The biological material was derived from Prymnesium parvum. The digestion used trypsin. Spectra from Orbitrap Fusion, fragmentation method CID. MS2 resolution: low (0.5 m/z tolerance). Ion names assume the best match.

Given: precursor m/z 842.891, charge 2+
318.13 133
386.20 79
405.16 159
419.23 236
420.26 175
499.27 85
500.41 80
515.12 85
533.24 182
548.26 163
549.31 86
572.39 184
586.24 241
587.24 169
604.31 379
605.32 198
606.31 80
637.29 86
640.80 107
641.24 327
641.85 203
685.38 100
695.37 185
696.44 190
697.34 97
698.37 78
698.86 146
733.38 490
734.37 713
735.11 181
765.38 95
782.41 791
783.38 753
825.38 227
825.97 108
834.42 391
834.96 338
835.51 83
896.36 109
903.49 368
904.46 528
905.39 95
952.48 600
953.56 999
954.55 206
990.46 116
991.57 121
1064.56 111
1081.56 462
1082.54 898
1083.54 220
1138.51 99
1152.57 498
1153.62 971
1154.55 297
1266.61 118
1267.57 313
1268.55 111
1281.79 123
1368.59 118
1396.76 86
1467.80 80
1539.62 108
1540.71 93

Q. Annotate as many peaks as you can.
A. y3 +GNK (318.13) | y4 +T (419.23) | y5 +E (548.26) | y6 +F (695.37) | y7 +S (782.41) | y9 +GI (952.48) | y10 +E (1081.56) | y11 +A (1152.57) | y12++ +K (641.24) | b4 (405.16) | b5 +K (533.24) | b6 +A (604.31) | b7 +E (733.38) | b9 +GI (903.49) | b10 +S (990.46) | b12 +FE (1266.61) | y7-NH3 (765.38) | y10-NH3 (1064.56) | b6-H2O (586.24) | b6 isotope (605.32)

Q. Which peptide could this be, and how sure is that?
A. SMADKAEGISFETGNK (near certain)

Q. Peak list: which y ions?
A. y3, y4, y5, y6, y7, y9, y10, y11 and y12.

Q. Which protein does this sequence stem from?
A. Uncharacterized protein (AB1Y20_012341, A0AB34INU4), residues 28 to 43.

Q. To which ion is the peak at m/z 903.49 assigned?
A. m/z 903.49 corresponds to b9, i.e. the first 9 residues (SMADKAEGI), charge 1+.

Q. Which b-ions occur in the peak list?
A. b4, b5, b6, b7, b9, b10 and b12.